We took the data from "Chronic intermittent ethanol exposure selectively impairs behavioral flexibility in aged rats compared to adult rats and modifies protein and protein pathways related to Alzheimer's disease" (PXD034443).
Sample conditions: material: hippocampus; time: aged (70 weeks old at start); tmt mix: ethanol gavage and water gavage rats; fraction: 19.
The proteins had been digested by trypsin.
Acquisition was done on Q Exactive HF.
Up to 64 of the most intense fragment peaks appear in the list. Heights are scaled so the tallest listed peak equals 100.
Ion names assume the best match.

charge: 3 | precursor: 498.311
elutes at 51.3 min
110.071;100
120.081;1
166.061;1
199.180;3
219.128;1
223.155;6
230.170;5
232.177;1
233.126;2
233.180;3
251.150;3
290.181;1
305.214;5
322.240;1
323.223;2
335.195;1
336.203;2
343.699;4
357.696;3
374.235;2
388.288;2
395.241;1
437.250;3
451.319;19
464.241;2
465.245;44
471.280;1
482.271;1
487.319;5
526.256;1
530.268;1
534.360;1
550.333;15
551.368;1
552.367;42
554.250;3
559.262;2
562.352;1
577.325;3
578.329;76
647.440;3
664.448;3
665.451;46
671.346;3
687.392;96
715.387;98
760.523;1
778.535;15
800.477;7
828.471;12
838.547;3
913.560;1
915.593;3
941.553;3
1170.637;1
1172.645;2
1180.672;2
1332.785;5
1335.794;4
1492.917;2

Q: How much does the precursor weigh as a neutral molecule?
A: Applying (m/z − 1.00728) × 3 yields 1491.911 Da.

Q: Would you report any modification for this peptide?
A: Yes, the peptide is modified: a TMTpro tag on the N-terminus, carbamidomethylation on C1 and a TMTpro tag on K7.

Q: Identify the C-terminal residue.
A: Lysine (K).

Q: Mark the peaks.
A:
| m/z | ion |
|---|---|
| 110.071 | Imm-H |
| 223.155 | LH-CO internal |
| 251.150 | LH internal |
| 305.214 | cleaved tag |
| 437.250 | a1 |
| 451.319 | y1 |
| 465.245 | b1 |
| 471.280 | b5++ |
| 534.360 | y2-H2O |
| 550.333 | a2 |
| 552.367 | y2 |
| 578.329 | b2 |
| 647.440 | y3-H2O |
| 665.451 | y3 |
| 687.392 | a3 |
| 715.387 | b3 |
| 760.523 | y4-H2O |
| 778.535 | y4 |
| 800.477 | a4 |
| 828.471 | b4 |
| 913.560 | a5 |
| 915.593 | y5 |
| 941.553 | b5 |
| 1492.917 | prec |

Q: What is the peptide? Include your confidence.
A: [+304.2071]-C[+57.0215]LHILTK[+304.2071], 99%

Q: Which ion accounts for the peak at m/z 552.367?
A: Peak m/z 552.367 -> y2: the last 2 residues (TK), charge 1+.

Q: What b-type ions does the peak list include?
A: b1, b2, b3, b4 and b5.

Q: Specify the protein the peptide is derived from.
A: Coatomer subunit gamma-2 (Copg2, D4ABY2), residues 44 to 50.

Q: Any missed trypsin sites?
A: None.